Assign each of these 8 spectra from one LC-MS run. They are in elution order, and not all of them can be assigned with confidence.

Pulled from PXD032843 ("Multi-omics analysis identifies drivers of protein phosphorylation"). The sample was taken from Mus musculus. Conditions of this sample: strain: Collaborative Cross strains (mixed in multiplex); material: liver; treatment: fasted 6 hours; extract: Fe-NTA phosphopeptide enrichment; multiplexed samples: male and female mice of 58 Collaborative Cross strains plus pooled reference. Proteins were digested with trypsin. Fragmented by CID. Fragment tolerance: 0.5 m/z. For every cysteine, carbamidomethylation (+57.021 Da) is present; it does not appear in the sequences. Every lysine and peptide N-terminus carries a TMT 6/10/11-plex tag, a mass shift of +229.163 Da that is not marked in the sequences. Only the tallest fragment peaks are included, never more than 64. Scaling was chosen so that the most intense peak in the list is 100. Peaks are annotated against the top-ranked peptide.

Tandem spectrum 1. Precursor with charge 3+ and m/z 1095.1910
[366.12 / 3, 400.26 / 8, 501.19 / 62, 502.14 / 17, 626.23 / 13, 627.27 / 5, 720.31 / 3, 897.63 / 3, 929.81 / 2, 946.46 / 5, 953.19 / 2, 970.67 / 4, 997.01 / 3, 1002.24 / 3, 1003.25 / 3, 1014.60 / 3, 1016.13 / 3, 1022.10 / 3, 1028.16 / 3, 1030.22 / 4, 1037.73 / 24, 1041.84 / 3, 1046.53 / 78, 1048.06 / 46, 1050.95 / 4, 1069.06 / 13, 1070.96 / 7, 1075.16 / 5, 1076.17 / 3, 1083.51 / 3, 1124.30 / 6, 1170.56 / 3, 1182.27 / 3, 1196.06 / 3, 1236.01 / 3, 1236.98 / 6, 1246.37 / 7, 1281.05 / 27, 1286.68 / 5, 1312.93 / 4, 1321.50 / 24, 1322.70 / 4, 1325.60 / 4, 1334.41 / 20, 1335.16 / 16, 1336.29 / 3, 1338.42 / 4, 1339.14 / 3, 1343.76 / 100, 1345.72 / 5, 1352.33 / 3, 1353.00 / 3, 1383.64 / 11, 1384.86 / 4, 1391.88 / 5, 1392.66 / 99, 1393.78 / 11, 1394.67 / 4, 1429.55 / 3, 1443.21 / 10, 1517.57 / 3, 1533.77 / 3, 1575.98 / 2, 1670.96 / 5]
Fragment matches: 400.26: y3+ +PQR, 626.23: y5+ +PE, 946.46: y16++, 1343.76: y23++, 501.19: b3+ +VGD, 1037.73: b8+, 1392.66: b11+ +PEE, 1334.41: y23-H2O++, 1281.05: b22-H3PO4++, 502.14: b3+ 13C, 627.27: y5+ 13C
Peptide candidates:
* VGDPPQTLPEEPMEVQGAERTS(ph)PEPQR	0.85
* VGDPPQTLPEEPMEVQGAERT(ph)SPEPQR	0.10
Same sequence; the site is what is uncertain.
Mass error: +2.5 ppm; Matched intensity: 51%; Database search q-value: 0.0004; Neutral mass: 3282.551 Da

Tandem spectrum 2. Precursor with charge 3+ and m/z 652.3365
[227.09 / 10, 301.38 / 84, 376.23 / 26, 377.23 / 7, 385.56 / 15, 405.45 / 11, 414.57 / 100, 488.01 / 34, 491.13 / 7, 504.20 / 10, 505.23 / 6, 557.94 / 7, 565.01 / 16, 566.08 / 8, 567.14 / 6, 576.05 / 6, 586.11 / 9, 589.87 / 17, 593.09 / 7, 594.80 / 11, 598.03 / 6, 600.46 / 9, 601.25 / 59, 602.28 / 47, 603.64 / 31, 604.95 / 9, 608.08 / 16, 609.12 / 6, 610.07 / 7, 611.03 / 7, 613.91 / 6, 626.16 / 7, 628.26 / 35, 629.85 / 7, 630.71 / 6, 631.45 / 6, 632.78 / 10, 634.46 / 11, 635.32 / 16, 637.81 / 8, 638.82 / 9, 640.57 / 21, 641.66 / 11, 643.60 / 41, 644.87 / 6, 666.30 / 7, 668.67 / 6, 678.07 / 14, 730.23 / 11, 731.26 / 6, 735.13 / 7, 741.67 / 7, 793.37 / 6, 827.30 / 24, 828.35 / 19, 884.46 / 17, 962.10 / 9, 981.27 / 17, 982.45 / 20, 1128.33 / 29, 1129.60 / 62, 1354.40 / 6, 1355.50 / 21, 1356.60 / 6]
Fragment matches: 376.23: y1+ +K, 504.20: y2+ +Q, 601.25: y3+ +P, 301.38: y3++, 730.23: y4+ +E, 827.30: y5+ +P, 414.57: y5++, 488.01: y6++ +F, 666.30: b4+, 981.27: b7+ +SLD, 491.13: b7++, 1128.33: b8+ +F, 565.01: b8++, 1354.40: b10+ +PE, 678.07: b10++, 735.13: b5-H2O+, 668.67: b10-H2O++, 741.67: b12-H3PO4++, 377.23: y1+ 13C, 731.26: y4+ 13C
Peptide candidates:
* TS(ph)PASLDFPEPQK	0.85
* TSPAS(ph)LDFPEPQK	0.10
* T(ph)SPASLDFPEPQK	0.05
Same sequence; the site is what is uncertain.
Mass error: +1.1 ppm; Matched intensity: 44%; Neutral mass: 1953.988 Da

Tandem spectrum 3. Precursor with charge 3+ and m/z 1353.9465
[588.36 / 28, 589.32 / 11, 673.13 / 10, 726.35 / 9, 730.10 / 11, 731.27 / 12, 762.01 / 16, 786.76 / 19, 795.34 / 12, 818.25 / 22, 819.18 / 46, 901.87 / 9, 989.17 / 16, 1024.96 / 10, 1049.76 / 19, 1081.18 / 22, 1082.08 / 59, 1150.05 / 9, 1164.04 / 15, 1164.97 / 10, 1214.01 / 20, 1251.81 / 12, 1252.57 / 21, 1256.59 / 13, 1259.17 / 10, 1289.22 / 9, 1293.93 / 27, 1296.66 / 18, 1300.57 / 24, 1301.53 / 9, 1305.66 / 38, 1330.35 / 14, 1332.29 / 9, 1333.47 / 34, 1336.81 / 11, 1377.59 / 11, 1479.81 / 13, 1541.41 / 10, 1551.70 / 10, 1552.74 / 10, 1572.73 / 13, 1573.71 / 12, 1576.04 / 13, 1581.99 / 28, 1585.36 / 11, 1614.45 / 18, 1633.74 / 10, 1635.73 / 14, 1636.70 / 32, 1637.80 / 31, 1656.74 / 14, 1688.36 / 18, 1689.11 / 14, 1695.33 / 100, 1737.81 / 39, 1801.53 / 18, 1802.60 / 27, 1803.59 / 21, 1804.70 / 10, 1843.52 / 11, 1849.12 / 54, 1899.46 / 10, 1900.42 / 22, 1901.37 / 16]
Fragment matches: 588.36: y3+ +PDK, 1377.59: y10+, 1802.60: y13+ +EES(ph), 795.34: b5+, 726.35: b11++, 762.01: b12++ +A, 1635.73: b13+ +I, 989.17: b16++ +PED, 1024.96: b17++ +A, 1081.18: b18++ +I, 1541.41: b26-H2O++, 901.87: y13++ or y14-H3PO4++, 1333.47: b22-H2O++ or b22-NH3++, 589.32: y3+ 13C, 1803.59: y13+ 13C
Peptide candidates:
* M(ox)LPHAPGVQM(ox)QAIPEDAIPEES(ph)GDEDEEDPDK	0.90
Mass error: +3.0 ppm; Matched intensity: 20%; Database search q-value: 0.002; Neutral mass: 4058.818 Da

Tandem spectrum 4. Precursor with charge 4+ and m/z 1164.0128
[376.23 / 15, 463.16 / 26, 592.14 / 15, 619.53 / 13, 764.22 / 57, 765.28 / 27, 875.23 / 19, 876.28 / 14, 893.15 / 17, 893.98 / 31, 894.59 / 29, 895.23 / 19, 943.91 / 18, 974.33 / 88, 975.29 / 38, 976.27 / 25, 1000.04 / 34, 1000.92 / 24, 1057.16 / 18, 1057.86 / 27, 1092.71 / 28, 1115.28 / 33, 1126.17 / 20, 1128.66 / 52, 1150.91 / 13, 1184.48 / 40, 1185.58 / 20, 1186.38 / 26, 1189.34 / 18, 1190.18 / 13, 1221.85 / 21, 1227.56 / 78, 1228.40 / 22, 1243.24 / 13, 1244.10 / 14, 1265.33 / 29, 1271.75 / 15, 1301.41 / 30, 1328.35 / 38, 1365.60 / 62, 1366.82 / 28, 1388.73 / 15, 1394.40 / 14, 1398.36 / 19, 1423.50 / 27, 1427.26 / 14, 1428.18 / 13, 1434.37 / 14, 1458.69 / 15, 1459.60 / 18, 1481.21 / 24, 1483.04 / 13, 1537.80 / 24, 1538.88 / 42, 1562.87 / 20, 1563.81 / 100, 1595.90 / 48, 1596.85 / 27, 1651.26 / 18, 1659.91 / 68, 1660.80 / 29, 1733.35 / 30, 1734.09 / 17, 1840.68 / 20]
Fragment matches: 376.23: y1+ +K, 463.16: y2+ +S, 592.14: y3+ +E, 764.22: y5+ +GD, 1189.34: y8+ +S(ph)EE, 1328.35: y21++, 1434.37: y23++ +VI, 974.33: b7+, 893.98: b15++, 1000.04: b17++ +VI, 1057.16: b18++ +N, 1092.71: b19++ +A, 1243.24: b22++ +ADD, 1365.60: b24++ +DE, 1537.80: b27++ +DDD, 1150.91: y18-H3PO4++, 1840.68: y31++ or y32-H3PO4++, 765.28: y5+ 13C, 975.29: b7+ 13C, 1190.18: y8+ 13C
Peptide candidates:
* VESSENVPSPTHPPVVINAADDDEDDDDQFS(ph)EEGDESK	0.99
Mass error: +2.0 ppm; Matched intensity: 33%; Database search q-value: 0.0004; Neutral mass: 4652.022 Da

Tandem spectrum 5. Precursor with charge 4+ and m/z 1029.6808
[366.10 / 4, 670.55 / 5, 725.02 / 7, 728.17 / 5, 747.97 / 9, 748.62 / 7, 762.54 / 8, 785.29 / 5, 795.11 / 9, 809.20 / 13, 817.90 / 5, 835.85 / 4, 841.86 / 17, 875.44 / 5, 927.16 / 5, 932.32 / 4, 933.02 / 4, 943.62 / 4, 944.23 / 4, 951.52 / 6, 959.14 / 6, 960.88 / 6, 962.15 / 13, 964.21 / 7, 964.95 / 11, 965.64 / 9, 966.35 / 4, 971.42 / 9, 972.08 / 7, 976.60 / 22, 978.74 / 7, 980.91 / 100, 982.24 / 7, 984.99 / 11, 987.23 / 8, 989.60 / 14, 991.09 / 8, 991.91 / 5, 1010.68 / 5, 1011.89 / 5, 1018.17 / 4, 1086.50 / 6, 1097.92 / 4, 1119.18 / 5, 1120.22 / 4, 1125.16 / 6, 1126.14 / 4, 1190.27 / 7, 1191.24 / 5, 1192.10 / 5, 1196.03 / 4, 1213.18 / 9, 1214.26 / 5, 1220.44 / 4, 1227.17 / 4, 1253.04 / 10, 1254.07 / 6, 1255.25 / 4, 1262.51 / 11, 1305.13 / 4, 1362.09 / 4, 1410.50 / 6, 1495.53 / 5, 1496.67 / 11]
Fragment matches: 875.44: y7+, 1495.53: y13+, 1086.50: b18-H3PO4++, 762.54: b19-H3PO4+++, 1262.51: b21-H3PO4++, 841.86: b21-H3PO4+++, 1253.04: b32-H3PO4+++, 795.11: b19+++ or y21-H3PO4+++
Peptide candidates:
* ADGATS(ph)DDLDLHDDRLSYLS(ph)APGSEYSM(ox)YSTDSR	0.15
* ADGAT(ph)SDDLDLHDDRLSYLS(ph)APGSEYSM(ox)YSTDSR	0.15
* ADGATS(ph)DDLDLHDDRLS(ph)YLSAPGSEYSM(ox)YSTDSR	0.10
* ADGAT(ph)SDDLDLHDDRLS(ph)YLSAPGSEYSM(ox)YSTDSR	0.10
Same sequence; the site is what is uncertain.
Neutral mass: 4114.694 Da

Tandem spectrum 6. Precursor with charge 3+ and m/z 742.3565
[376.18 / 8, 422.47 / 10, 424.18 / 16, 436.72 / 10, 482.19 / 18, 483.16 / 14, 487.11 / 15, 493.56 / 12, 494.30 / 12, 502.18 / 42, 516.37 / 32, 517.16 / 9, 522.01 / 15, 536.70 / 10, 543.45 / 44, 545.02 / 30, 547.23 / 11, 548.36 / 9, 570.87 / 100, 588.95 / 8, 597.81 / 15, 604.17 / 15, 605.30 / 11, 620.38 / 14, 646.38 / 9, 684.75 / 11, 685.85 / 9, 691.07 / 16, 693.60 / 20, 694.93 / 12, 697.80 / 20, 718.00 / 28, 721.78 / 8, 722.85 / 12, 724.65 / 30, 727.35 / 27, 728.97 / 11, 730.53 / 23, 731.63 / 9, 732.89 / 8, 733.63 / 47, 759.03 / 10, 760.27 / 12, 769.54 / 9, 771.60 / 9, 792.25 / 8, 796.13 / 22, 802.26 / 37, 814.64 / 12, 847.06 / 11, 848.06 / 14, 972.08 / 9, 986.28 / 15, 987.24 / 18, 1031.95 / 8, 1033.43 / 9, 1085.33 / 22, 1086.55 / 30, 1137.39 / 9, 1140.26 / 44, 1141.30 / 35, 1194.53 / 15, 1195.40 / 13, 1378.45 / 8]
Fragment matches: 972.08: y8+, 522.01: y9++ +A, 1140.26: y10+ +P, 570.87: y10++, 620.38: y11++ +V, 547.23: b3+ +GFI, 604.17: b4+ +G, 986.28: b8+, 1085.33: b9+ +V, 543.45: b9++, 733.63: b13++, 802.26: y15-H2O++, 1141.30: y10+ 13C
Peptide candidates:
* GFIGPGIDVPAPDMS(ph)TGER	0.60
* GFIGPGIDVPAPDMST(ph)GER	0.30
Same sequence; the site is what is uncertain.
Neutral mass: 2224.048 Da

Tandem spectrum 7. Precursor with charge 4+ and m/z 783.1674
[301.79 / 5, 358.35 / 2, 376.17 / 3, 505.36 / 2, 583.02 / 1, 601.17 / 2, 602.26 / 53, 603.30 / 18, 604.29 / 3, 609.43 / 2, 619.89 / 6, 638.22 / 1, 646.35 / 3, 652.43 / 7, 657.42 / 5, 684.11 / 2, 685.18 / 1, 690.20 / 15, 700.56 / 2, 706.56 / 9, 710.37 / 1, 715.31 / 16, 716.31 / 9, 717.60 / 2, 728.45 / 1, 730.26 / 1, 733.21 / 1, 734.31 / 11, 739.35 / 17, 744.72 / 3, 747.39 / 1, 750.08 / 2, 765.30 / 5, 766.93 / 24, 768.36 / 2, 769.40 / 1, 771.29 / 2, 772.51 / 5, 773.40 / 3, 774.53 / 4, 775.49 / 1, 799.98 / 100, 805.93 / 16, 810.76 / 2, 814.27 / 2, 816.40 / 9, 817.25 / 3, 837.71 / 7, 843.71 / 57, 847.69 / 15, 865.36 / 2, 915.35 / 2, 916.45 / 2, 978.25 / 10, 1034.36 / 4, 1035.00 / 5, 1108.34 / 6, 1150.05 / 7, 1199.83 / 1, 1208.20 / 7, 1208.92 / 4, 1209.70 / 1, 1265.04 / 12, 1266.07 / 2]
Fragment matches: 376.17: y1+ +K, 602.26: y3+ +PE, 301.79: y3++, 715.31: y4+ +L, 652.43: y9++, 978.25: b13++, 1108.34: b15++ +LF, 1208.20: b17++ +TV, 1265.04: b18++ +L, 816.40: b11-H3PO4++, 603.30: y3+ 13C, 716.31: y4+ 13C
Peptide candidates:
* KIEEAMDGSET(ph)PQLFTVLPEK	0.98
Mass error: +2.6 ppm; Matched intensity: 29%; Neutral mass: 3128.640 Da

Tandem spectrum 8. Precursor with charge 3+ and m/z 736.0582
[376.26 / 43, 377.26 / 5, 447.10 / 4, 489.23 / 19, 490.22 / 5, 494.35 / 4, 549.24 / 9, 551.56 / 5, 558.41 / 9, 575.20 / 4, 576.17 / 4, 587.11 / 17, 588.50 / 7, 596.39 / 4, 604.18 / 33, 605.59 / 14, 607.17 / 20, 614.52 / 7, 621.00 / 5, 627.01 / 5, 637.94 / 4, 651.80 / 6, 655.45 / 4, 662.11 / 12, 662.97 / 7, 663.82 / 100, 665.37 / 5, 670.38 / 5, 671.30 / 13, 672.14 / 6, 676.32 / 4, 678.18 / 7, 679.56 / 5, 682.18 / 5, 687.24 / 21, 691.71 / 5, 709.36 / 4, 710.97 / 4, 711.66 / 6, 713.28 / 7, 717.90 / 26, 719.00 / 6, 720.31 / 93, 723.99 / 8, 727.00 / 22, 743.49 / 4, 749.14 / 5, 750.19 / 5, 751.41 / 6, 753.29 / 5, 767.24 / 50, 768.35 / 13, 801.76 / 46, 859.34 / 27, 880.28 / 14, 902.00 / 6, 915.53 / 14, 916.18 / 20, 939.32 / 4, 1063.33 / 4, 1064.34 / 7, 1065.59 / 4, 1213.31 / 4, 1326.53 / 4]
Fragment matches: 376.26: y1+ +K, 489.23: y2+ +L, 604.18: y3+ +D, 767.24: y4+ +Y, 880.28: y5+ +L, 678.18: y9++, 587.11: b4+, 1213.31: b9+, 607.17: b9++, 1326.53: b10+ +L, 663.82: b10++, 720.31: b11++ +L, 801.76: b12++ +Y, 859.34: b13++ +D, 916.18: b14++ +L, 558.41: b9-H3PO4++, 671.30: b11-H3PO4++, 377.26: y1+ 13C, 490.22: y2+ 13C, 768.35: y4+ 13C
Peptide candidates:
* ASQAPS(ph)SFQLLYDLK	0.65
* ASQAPSS(ph)FQLLYDLK	0.20
* AS(ph)QAPSSFQLLYDLK	0.10
Same sequence; the site is what is uncertain.
Neutral mass: 2205.153 Da